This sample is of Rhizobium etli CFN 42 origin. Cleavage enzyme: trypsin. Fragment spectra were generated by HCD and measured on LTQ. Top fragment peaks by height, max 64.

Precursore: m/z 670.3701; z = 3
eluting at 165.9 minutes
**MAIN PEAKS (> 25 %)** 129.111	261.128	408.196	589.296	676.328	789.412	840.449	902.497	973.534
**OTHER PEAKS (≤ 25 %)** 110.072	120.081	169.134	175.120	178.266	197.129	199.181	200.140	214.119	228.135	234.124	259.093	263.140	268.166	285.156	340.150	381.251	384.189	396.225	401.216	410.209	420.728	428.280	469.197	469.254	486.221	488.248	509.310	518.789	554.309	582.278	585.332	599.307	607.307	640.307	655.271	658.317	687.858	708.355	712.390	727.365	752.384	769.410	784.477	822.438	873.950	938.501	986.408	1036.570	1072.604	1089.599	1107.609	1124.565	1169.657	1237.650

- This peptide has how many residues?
  The peptide has 19 residues.

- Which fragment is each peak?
  175.120 (y1+), 401.216 (y3+), 488.248 (y4+), 589.296 (y5+), 676.328 (y6+), 789.412 (y7+), 902.497 (y8+), 973.534 (y9+), 1072.604 (y10+), 1169.657 (y11+), 585.332 (y11++), 228.135 (b2+), 486.221 (b4+), 599.307 (b5+), 712.390 (b6+), 769.410 (b7+), 840.449 (b8+), 1036.570 (b10+), 1107.609 (b11+), 384.189 (y3-NH3+), 658.317 (y6-H2O+), 340.150 (b3-NH3+), 469.197 (b4-NH3+), 582.278 (b5-NH3+), 752.384 (b7-NH3+), 822.438 (b8-H2O+), 1089.599 (b11-H2O+), 200.140 (a2+), 169.134 (int(PV-CO)), 197.129 (int(PV)), 259.093 (int(EE)), 268.166 (int(APV)), 381.251 (int(PVAL))

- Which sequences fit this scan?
  QVEELIGAPVALLSTSPER
Conf.: near certain